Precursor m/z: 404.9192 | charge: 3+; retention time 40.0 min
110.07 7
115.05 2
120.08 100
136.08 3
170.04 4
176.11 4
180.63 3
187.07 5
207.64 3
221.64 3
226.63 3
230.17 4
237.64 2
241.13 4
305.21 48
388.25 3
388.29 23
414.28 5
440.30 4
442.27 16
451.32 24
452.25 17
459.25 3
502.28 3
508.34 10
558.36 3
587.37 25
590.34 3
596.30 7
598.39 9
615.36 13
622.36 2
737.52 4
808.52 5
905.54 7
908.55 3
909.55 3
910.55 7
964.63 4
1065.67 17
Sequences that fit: {"FTRPLFK(tmtpro)": 0.99}
PTMs: a TMTpro tag on K7 | Elemental formula: C53[13C]7H94N12[15N]2O12 | Matched intensity: 60% | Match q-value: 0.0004 | Organism: Rattus norvegicus
Peak identities:
110.07 7 ?
115.05 2 ?
120.08 100 immonium F
136.08 3 ?
170.04 4 ?
176.11 4 ?
180.63 3 ?
187.07 5 ?
207.64 3 ?
221.64 3 ?
226.63 3 ?
230.17 4 ?
237.64 2 ?
241.13 4 ?
305.21 48 cleaved tag
388.25 3 ?
388.29 23 ?
414.28 5 ?
440.30 4 ?
442.27 16 ?
451.32 24 y1
452.25 17 ?
459.25 3 ?
502.28 3 b4
508.34 10 ?
558.36 3 ?
587.37 25 a5
590.34 3 ?
596.30 7 ?
598.39 9 y2
615.36 13 b5
622.36 2 ?
737.52 4 ?
808.52 5 y4
905.54 7 ?
908.55 3 ?
909.55 3 ?
910.55 7 ?
964.63 4 y5
1065.67 17 y6

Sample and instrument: The sample is from Rattus norvegicus. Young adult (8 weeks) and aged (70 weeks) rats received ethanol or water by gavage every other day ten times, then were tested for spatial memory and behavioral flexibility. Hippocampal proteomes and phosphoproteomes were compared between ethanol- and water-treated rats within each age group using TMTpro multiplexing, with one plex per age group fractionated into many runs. Conditions of this sample: material: hippocampus; time: young adult (8 weeks old at start); tmt mix: ethanol gavage and water gavage rats; fraction: 18. Proteolysis: trypsin. The measurements were made on Q Exactive HF.